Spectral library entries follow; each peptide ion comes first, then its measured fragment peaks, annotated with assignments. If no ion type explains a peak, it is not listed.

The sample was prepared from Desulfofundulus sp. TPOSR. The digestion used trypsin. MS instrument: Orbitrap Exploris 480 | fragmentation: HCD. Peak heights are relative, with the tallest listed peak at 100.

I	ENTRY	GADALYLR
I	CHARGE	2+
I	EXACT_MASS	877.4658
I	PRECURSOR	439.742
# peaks
- 101.071;68 [a2]
- 129.066;63 [b2]
- 136.076;10 [Y immonium]
- 158.093;6 [y1-NH3]
- 159.077;19 [internal-AD-CO]
- 175.120;27 [y1]
- 187.072;13 [internal-AD]
- 244.094;51 [b3]
- 249.161;6 [internal-LY-CO]
- 271.179;5 [y2-NH3]
- 277.156;5 [internal-LY]
- 287.137;9 [a4]
- 288.204;16 [y2]
- 300.157;7 [internal-DAL]
- 315.132;11 [b4]
- 430.737;6 [p-H2O 2+]
- 434.243;6 [y3-NH3]
- 451.268;89 [y3]
- 547.328;4 [y4-NH3]
- 564.353;76 [y4]
- 635.391;64 [y5]
- 750.418;100 [y6]
$$$$
Estimated confidence: almost certain

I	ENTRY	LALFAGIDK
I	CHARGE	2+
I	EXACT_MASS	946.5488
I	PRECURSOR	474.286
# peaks
- 120.081;16 [F immonium]
- 129.103;7 [y1-H2O]
- 147.113;7 [y1]
- 157.134;80 [a2]
- 185.129;81 [b2]
- 219.115;3 [internal-FA]
- 233.166;20 [internal-LF-CO]
- 242.151;5 [internal-AGI]
- 244.130;7 [y2-H2O]
- 261.161;11 [internal-LF]
- 262.141;34 [y2]
- 276.136;10 [internal-FAG]
- 298.212;12 [b3]
- 332.199;7 [internal-ALF]
- 357.178;11 [internal-AGID]
- 375.228;9 [y3]
- 382.224;2 [y7 2+]
- 389.221;12 [internal-LFAG]
- 432.247;38 [y4]
- 503.285;79 [y5]
- 650.354;100 [y6]
- 745.420;3 [y7-H2O]
- 763.438;100 [y7]
- 834.475;62 [y8]
$$$$
Estimated confidence: almost certain

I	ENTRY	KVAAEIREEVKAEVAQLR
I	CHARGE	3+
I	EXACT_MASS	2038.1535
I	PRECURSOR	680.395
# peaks
- 101.108;4 [a1]
- 175.120;5 [y1]
- 200.177;2 [a2]
- 210.161;2 [b2-H2O]
- 211.145;3 [b2-NH3]
- 228.171;5 [b2]
- 457.777;6 [y8 2+]
- 487.299;5 [y4]
- 507.310;4 [y9 2+]
- 513.785;4 [b9 2+]
- 563.318;4 [b10 2+]
- 586.368;7 [y5]
- 604.673;3 [y16 3+]
- 627.365;9 [b11 2+]
- 637.694;6 [y17 3+]
- 654.370;2 [b12-NH3 2+]
- 662.884;6 [b12 2+]
- 674.397;3 [p-H2O 3+]
- 674.721;23 [p-NH3 3+]
- 715.411;9 [y6]
- 727.408;4 [b13 2+]
- 770.946;12 [y13 2+]
- 776.939;3 [b14 2+]
- 786.451;19 [y7]
- 835.466;6 [y14 2+]
- 870.989;17 [y15 2+]
- 897.508;4 [b8]
- 897.995;6 [y16-NH3 2+]
- 906.507;100 [y16 2+]
- 914.546;8 [y8]
- 947.530;3 [y17-NH3 2+]
- 956.039;49 [y17 2+]
- 1013.618;2 [y9]
- 1026.566;8 [b9]
- 1125.625;5 [b10]
$$$$
Estimated confidence: almost certain

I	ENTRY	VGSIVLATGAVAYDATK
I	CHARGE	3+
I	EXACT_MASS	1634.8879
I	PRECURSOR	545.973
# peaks
- 129.103;53 [a2]
- 136.076;18 [Y immonium]
- 143.119;10 [internal-AV-CO]
- 147.114;8 [y1]
- 157.098;12 [b2]
- 159.077;8 [internal-TG]
- 171.113;9 [internal-AV]
- 185.165;11 [internal-IV-CO]
- 201.125;8 [internal-SI]
- 213.161;8 [internal-IV]
- 228.136;6 [internal-GAV]
- 230.115;7 [internal-ATG]
- 240.137;11 [internal-GSI-H2O]
- 242.153;5 [internal-AVA]
- 244.131;6 [b3]
- 248.161;11 [y2]
- 258.147;8 [internal-GSI]
- 319.201;15 [y3]
- 329.220;6 [a4]
- 339.204;9 [b4-H2O]
- 350.138;9 [internal-AYD]
- 357.215;15 [b4]
- 384.203;5 [y7 2+]
- 434.226;21 [y4]
- 438.271;6 [b5-H2O]
- 456.284;15 [b5]
- 525.269;8 [y11-H2O 2+]
- 551.358;6 [b6-H2O]
- 569.364;8 [b6]
- 597.289;47 [y5]
- 668.327;100 [y6]
- 767.397;45 [y7]
- 780.463;13 [b9-H2O]
- 798.482;7 [b9]
- 838.435;12 [y8]
- 851.499;6 [b10-H2O]
- 869.516;6 [b10]
- 895.453;32 [y9]
- 996.505;14 [y10]
- 1049.534;12 [y11-H2O]
- 1067.544;7 [y11]
- 1162.619;7 [y12-H2O]
$$$$
Estimated confidence: almost certain

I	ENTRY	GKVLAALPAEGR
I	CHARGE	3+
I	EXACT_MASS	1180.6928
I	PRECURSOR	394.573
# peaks
- 158.094;2 [y1-NH3]
- 169.098;5 [b2-NH3]
- 175.120;6 [y1]
- 185.130;2 [internal-LA]
- 185.166;2 [internal-VL-CO]
- 186.125;4 [b2]
- 213.162;2 [internal-VL]
- 215.115;1 [y2-NH3]
- 232.141;13 [y2]
- 256.165;3 [internal-LAA]
- 265.141;55 [y5 2+]
- 267.183;3 [b3-H2O]
- 284.197;3 [internal-VLA]
- 285.194;2 [b3]
- 298.141;2 [internal-PAE]
- 321.684;1 [y6 2+]
- 355.236;5 [internal-VLAA]
- 361.185;13 [y3]
- 398.278;2 [b4]
- 432.222;36 [y4]
- 469.317;9 [b5]
- 512.249;4 [y5-NH3]
- 512.354;6 [a6]
- 522.341;3 [b6-H2O]
- 529.275;100 [y5]
- 540.353;38 [b6]
- 653.435;6 [b7]
$$$$
Estimated confidence: almost certain